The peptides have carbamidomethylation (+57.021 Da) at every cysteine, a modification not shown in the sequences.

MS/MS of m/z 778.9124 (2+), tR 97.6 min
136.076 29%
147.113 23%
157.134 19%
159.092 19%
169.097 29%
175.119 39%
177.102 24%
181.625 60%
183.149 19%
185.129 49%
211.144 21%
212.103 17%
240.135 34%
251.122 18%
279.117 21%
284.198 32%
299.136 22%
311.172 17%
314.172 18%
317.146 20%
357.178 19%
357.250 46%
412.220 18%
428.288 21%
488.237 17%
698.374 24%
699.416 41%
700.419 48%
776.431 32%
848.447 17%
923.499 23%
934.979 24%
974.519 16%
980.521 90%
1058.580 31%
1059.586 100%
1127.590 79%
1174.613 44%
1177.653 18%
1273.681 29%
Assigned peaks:
- y1, 147.11
- y3, 357.25
- y4, 428.29
- y7, 776.43
- y8, 923.50
- y9, 980.52
- y10, 1127.59
- b4, 317.15
- b3-H2O, 212.10
- b4-H2O, 299.14
- b5-H2O, 412.22
Best candidate: ATGSLFGFSFNAPLK (confidence 99%)
Theoretical neutral mass: 1555.8035 Da | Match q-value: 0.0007 | Peptide ends: one end was not made by the enzyme | Order not shown by the fragments: A1-S4, S9-N11, P13-L14

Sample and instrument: The sample was sourced from Cricetulus griseus. Experimental condition: strain: CHO-K1GS (non-antibody producing); material: cell pellet; medium: CD FortiCHO with 4 mM L-glutamine; treatment: cycloheximide before harvest; dose: 100 µg/ml for 5 min; time: 96 h (exponential phase). Digestion enzyme: trypsin. For these measurements the instrument was Orbitrap Eclipse and fragmentation was done by HCD.